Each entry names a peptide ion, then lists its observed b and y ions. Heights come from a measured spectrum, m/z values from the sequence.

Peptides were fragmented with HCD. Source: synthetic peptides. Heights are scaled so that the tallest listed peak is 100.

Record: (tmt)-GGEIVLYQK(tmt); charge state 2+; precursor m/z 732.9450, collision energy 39
m=287.192 h=15 "b1", m=344.213 h=10 "b2", m=376.276 h=55 "y1", m=473.256 h=100 "b3", m=504.334 h=37 "y2", m=586.340 h=81 "b4", m=667.398 h=40 "y3", m=685.408 h=81 "b5", m=780.482 h=30 "y4", m=798.492 h=47 "b6",
m=879.550 h=14 "y5", m=961.556 h=14 "b7", m=992.634 h=6 "y6", m=1089.614 h=5 "b8", m=1178.698 h=1 "y8"

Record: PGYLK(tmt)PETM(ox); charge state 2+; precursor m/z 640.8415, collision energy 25
m=155.081 h=9 "b2", m=166.053 h=21 "y1", m=267.101 h=21 "y2", m=318.145 h=18 "b3", m=394.747 h=11 "b5++", m=431.229 h=8 "b4", m=493.196 h=100 "y4", m=558.319 h=22 "b8++", m=563.804 h=6 "y7++", m=592.315 h=9 "y8++",
m=788.487 h=95 "b5", m=850.454 h=18 "y5", m=963.538 h=7 "y6", m=1014.582 h=8 "b7"

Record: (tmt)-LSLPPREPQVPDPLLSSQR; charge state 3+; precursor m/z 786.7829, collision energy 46
m=175.119 h=45 "y1", m=303.178 h=5 "y2", m=343.254 h=32 "b1", m=390.210 h=4 "y3", m=430.286 h=48 "b2", m=447.292 h=6 "b6++", m=477.242 h=7 "y4", m=511.813 h=3 "b7++", m=543.370 h=53 "b3", m=590.326 h=8 "y5",
m=624.369 h=14 "b9++", m=640.423 h=4 "b4", m=673.903 h=8 "b10++", m=703.410 h=4 "y6", m=779.943 h=20 "b12++", m=800.462 h=100 "y7", m=828.470 h=2 "b13++", m=915.489 h=3 "y8", m=1012.542 h=7 "y9", m=1111.611 h=2 "y10",
m=1247.731 h=2 "b9", m=1336.722 h=3 "y12", m=1558.879 h=2 "b12"

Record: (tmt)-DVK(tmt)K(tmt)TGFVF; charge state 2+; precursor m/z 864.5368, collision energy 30
m=265.155 h=1 "y2", m=345.197 h=14 "b1", m=444.266 h=5 "b2", m=579.894 h=20 "b4++", m=630.418 h=17 "b5++", m=642.908 h=3 "y7++", m=658.929 h=17 "b6++", m=692.442 h=82 "y8++", m=732.463 h=95 "b7++", m=781.997 h=100 "b8++",
m=801.523 h=7 "b3", m=927.550 h=7 "y6", m=1284.808 h=4 "y7", m=1383.876 h=5 "y8"

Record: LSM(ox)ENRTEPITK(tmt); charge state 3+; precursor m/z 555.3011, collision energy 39
m=201.123 h=7 "b2", m=239.165 h=2 "y2++", m=344.234 h=10 "y4++", m=348.159 h=1 "b3", m=374.176 h=1 "b6++", m=376.276 h=25 "y1", m=424.700 h=1 "b7++", m=477.323 h=100 "y2", m=489.221 h=2 "b8++", m=537.329 h=3 "y7++",
m=537.748 h=2 "b9++", m=590.407 h=17 "y3", m=594.351 h=18 "y8++", m=658.872 h=19 "y9++", m=687.460 h=39 "y4", m=732.390 h=10 "y10++", m=775.906 h=21 "y11++", m=816.503 h=2 "y5", m=848.393 h=1 "b7", m=917.551 h=1 "y6",
m=977.436 h=13 "b8"

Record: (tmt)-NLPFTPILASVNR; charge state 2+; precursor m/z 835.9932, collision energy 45
m=175.119 h=19 "y1", m=289.162 h=4 "y2", m=344.213 h=100 "b1", m=388.230 h=3 "y3", m=457.297 h=29 "b2", m=475.262 h=4 "y4", m=546.299 h=4 "y5", m=554.350 h=3 "b3", m=659.383 h=3 "y6", m=701.418 h=9 "b4",
m=772.468 h=1 "y7", m=802.466 h=8 "b5", m=869.520 h=7 "y8", m=970.568 h=2 "y9", m=1012.603 h=2 "b7", m=1117.636 h=1 "y10", m=1214.689 h=5 "y11"